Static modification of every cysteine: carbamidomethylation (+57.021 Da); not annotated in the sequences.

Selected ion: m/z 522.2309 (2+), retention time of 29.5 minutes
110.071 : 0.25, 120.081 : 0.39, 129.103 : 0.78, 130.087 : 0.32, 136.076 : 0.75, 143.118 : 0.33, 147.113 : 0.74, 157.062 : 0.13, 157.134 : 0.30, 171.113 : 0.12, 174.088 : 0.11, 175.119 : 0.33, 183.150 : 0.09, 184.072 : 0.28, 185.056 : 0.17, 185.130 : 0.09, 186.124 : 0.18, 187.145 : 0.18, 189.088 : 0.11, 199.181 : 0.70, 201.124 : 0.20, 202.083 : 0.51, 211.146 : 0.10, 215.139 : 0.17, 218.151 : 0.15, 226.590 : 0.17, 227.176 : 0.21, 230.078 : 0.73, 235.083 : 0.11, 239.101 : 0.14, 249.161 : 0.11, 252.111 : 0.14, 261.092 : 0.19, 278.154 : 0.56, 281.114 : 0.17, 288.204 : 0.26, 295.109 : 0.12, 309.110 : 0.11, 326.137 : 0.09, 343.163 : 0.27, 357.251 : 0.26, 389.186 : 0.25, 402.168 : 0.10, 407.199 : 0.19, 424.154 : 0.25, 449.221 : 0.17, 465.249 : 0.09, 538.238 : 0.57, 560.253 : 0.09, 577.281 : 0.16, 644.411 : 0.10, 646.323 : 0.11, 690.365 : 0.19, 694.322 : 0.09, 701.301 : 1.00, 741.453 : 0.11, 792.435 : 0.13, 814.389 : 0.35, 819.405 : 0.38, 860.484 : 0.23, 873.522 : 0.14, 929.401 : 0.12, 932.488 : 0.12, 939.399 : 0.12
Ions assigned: 129.10 is y1-H2O | 130.09 is y1-NH3 | 136.08 is imm. Y | 147.11 is y1 | 202.08 is a2 | 230.08 is b2 | 278.15 is y2 | 326.14 is b3-NH3 | 343.16 is b3 | 389.19 is y3-H2O | 407.20 is y3 | 424.15 is int. YME | 538.24 is y4 | 701.30 is y5 | 814.39 is y6
Putative IDs:
  NDLYMEMK | 0.99
Modified residues: none
Molecular formula: C44H70N10O15S2
Monoisotopic mass: 1042.4464 Da
Precursor mass error: +0.9 ppm
Share of listed intensity explained: 45%
Protein: ATP synthase subunit beta, chloroplastic (atpB, P19366)
Neutral mass: 1042.447 Da
Specificity: one end was not made by the enzyme
Order not fixed by the main ion series: N1-D2

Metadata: The sample was sourced from Arabidopsis thaliana. Experimental condition: strain: Col-0; genotype: wild type; treatment: 15N metabolic labelling. Proteins were proteolysed with trypsin. MS instrument: Orbitrap Exploris 240 | fragmentation: HCD.